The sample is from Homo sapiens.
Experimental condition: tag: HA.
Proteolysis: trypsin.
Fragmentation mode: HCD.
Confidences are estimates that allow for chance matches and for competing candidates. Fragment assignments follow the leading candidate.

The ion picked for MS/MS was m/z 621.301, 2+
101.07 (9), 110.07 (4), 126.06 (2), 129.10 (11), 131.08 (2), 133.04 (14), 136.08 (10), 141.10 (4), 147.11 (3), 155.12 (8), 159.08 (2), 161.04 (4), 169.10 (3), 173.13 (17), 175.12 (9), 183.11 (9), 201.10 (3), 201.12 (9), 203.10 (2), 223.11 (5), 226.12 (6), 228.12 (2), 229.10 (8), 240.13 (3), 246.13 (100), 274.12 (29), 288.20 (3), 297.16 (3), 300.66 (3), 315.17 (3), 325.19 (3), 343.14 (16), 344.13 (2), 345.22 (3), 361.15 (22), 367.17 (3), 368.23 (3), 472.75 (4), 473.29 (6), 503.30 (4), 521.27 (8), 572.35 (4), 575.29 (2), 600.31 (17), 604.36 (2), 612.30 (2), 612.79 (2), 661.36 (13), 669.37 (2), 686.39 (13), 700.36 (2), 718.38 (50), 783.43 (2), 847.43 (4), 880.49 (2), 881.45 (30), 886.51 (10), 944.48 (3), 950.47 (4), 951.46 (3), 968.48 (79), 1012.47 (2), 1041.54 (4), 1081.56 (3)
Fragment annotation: 175.12 [y1 +R] | 288.20 [y2 +L] | 661.36 [y6] | 718.38 [y7 +G] | 881.45 [y8 +Y] | 968.48 [y9 +S] | 1081.56 [y10 +L] | 274.12 [b2 +C(cam)L] | 361.15 [b3 +S] | 950.47 [y9-H2O] | 951.46 [y9-NH3] | 343.14 [b3-H2O] | 133.04 [a1] | 246.13 [a2] | 612.30 [prec-H2O^2] | 131.08 [int GT-CO] | 159.08 [int GT] | 173.13 [int LS-CO] | 183.11 [int LS-H2O] | 201.12 [int LS] | 101.07 [Imm-Q] | 136.08 [Imm-Y]
Candidate: C(cam)LSYGGTSQLR
Estimated confidence: high
Mods: carbamidomethylation on C1
Theoretical neutral mass: 1240.5870 Da
Matched intensity: 70%
Bonds covered: 7 of 10
From protein: Mitogen-activated protein kinase kinase kinase 6 (MAP3K6, O95382)
Position in protein: 962-972